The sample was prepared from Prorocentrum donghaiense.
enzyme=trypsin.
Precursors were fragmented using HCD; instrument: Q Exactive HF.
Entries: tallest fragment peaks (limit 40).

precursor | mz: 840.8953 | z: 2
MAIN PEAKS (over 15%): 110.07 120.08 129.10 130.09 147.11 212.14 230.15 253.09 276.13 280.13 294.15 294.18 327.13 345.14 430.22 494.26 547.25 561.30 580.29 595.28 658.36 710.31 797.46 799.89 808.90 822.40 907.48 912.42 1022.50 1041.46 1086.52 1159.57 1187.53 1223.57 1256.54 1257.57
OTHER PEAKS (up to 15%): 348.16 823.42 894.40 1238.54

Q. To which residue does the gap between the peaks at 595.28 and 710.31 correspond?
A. The spacing of 115.03 matches aspartate (D), whose residue mass is 115.03.

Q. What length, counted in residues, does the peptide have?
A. 15 residues in total.

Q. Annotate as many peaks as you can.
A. 110.07 (imm(H)), 120.08 (imm(F)), 129.10 (y1-H2O), 130.09 (y1-NH3), 147.11 (y1), 230.15 (y2-CH4SO), 253.09 (int(HD)), 276.13 (y2-H2O), 294.15 (y2), 327.13 (b4-H2O), 345.14 (b4), 348.16 (int(SIM[+15.9949])), 494.26 (y4), 595.28 (b6), 710.31 (b7), 808.90 (p-CH4SO^2+), 894.40 (b9-H2O), 907.48 (y8-CH4SO), 1041.46 (b10-H2O), 1086.52 (y9), 1159.57 (y10-CH4SO), 1187.53 (b11), 1223.57 (y10), 1256.54 (b12-H2O)

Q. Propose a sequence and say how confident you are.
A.
1. EASGIHDTTFQSIM[+15.9949]K [firm]

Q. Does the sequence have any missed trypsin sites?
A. None present.

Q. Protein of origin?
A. Actin (Act1, A9XSU5, Prorocentrum micans), residues 245 to 259; the same sequence is also encoded elsewhere (other genes: 5).